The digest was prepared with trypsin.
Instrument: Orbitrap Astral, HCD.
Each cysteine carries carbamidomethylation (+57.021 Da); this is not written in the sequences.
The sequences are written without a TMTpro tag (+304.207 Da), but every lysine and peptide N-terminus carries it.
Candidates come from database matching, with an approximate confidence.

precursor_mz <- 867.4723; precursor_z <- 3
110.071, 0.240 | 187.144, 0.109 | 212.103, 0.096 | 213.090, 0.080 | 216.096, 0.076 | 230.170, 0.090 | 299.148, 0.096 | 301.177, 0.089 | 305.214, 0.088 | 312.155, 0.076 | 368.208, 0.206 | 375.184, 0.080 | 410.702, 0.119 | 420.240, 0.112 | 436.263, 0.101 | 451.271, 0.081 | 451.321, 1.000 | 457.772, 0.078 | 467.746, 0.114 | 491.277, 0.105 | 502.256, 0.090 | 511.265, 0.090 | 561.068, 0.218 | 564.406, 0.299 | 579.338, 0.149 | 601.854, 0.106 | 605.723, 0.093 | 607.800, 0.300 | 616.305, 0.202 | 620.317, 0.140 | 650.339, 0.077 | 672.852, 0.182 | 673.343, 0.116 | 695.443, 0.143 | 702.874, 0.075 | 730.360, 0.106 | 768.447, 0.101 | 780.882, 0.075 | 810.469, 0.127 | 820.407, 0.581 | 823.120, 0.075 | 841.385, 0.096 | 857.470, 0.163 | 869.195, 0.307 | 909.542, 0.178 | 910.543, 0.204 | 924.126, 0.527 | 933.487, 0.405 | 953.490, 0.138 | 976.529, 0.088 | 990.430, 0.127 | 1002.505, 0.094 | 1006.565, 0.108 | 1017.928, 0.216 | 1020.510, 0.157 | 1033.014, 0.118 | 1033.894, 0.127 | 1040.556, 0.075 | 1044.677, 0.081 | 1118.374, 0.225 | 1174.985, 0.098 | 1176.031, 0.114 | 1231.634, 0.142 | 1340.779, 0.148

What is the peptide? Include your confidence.
DAEEAISQTIDTIVDMIK
ID confidence: 0.99

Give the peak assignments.
mz,ion
451.32,y1
564.41,y2
695.44,y3
810.47,y4
909.54,y5
420.24,b1
491.28,b2
620.32,b3
820.41,b5
933.49,b6
1020.51,b7
1002.51,b7-H2O
1231.63,b9-H2O
305.21,whole tag
910.54,y5 M+1